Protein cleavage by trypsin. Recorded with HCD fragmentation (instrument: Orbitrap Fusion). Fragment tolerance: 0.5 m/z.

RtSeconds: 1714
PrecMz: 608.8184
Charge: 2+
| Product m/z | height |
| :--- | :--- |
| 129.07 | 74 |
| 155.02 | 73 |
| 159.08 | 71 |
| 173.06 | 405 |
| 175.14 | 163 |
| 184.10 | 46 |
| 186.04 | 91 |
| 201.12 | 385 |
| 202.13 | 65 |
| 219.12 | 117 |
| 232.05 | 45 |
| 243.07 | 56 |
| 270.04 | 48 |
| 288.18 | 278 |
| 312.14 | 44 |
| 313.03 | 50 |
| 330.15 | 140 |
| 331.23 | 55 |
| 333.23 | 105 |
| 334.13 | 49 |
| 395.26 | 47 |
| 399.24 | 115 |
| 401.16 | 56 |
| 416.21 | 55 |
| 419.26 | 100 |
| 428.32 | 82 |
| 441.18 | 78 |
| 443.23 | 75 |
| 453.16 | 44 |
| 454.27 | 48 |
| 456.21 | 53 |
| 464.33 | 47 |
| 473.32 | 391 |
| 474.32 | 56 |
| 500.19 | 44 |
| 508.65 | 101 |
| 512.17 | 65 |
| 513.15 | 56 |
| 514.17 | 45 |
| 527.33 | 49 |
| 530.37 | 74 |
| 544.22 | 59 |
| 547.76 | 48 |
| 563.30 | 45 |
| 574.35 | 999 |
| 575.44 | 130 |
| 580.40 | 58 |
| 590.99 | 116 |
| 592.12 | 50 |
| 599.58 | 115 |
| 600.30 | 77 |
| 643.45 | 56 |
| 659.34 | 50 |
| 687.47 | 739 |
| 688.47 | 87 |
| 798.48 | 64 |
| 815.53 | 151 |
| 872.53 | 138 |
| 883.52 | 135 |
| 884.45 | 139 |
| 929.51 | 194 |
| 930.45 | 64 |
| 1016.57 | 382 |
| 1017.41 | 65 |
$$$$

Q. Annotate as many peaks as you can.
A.
* 173.06 = a2
* 175.14 = y1
* 201.12 = b2
* 270.04 = b3-H2O
* 288.18 = b3 or y2
* 399.24 = y3-NH3 or y7-H2O^2+
* 416.21 = y3
* 473.32 = y4
* 474.32 = y4 isotope
* 512.17 = b6-H2O
* 530.37 = b6
* 574.35 = y5
* 575.44 = y5 isotope
* 643.45 = b7
* 687.47 = y6
* 688.47 = y6 isotope
* 798.48 = y7-NH3
* 815.53 = y7
* 872.53 = y8
* 929.51 = y9 or b10
* 1016.57 = y10
* 1017.41 = y10 isotope

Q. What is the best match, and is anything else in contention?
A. AESGGQITGQLR (0.99)